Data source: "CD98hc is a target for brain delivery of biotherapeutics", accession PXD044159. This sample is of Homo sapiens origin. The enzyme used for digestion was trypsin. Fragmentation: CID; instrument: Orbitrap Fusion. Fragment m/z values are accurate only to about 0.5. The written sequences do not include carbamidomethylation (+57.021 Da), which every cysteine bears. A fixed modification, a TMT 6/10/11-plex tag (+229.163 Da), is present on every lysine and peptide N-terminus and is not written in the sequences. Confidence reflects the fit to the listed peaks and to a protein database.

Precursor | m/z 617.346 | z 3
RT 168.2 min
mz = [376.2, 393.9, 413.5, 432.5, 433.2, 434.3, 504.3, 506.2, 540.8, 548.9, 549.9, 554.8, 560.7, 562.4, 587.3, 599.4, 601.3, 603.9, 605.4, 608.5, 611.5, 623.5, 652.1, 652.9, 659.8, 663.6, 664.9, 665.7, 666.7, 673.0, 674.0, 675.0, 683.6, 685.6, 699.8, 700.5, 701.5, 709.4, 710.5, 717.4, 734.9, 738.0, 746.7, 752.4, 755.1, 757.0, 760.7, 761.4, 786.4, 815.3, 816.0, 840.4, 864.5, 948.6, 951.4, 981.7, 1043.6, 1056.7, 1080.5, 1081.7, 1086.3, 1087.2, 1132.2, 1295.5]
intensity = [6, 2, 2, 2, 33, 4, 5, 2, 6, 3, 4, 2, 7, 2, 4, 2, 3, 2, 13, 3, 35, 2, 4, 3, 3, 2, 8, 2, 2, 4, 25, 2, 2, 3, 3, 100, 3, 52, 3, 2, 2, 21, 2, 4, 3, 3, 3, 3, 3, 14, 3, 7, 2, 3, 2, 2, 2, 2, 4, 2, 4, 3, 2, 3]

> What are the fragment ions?
376.2 y_1 +K; 433.2 y_2 +G; 504.3 y_3 +A; 605.4 y_4 +T; 752.4 y_5 +F; 761.4 y_12 2+; 717.4 b_5; 864.5 b_6 +F; 549.9 b_8 2+ +FS; 674.0 b_10 2+ +FT; 709.4 b_11 2+ +A; 738.0 b_12 2+ +G; 1080.5 b_8-H2O; 700.5 b_11-H2O 2+; 611.5 prec-H2O 3+; 434.3 y_2 M+1; 1081.7 b_8-H2O M+1

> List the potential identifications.
VPGAYFFSFTAGK
Certainty: almost certain